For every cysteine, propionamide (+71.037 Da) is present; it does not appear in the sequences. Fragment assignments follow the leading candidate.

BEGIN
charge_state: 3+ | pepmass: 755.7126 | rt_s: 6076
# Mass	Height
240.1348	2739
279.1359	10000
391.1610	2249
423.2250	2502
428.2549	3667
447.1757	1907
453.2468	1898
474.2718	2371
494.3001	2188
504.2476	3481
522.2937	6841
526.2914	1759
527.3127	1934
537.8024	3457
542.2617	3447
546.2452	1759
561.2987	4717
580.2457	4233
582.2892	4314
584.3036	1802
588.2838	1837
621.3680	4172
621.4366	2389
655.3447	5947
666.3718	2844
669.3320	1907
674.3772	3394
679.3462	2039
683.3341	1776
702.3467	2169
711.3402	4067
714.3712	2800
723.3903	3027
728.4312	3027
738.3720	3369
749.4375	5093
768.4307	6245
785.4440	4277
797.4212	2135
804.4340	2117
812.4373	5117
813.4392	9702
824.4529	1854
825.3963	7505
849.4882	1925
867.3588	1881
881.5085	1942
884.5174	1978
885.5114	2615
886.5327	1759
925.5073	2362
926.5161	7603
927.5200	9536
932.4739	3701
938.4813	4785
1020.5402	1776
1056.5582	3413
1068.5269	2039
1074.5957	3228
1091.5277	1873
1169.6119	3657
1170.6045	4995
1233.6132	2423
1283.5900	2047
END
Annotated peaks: 738.3720 is y6 | 825.3963 is y7 | 938.4813 is y8 | 1283.5900 is y11 | 542.2617 is b5 | 655.3447 is b6 | 768.4307 is b7 | 881.5085 is b8
Candidate sequences:
#1 MEPIAIIITDTEISEFDVTK | highly likely, 90%
Formula: C101H165N21O35S; Intensity explained: 16%; Residues whose order the peaks leave open: M1-A5, D10-E12, E15-K20
Probably co-isolated: ENFIPTIVNFSAEEISDAIR [z=3] - 391.1610 is b3 | 561.2987 is y5 | 674.3772 is y6 | 702.3467 is b6

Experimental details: This one is from Homo sapiens. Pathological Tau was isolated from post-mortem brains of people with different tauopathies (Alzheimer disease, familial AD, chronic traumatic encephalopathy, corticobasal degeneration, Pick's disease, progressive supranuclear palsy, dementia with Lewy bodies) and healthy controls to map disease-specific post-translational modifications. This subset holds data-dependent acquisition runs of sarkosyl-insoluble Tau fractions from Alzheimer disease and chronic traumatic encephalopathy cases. Sample details: material: cerebral cortex; clinical group: chronic traumatic encephalopathy; extract: sarkosyl-insoluble fraction. For digestion, trypsin was used. Recorded on timsTOF Pro.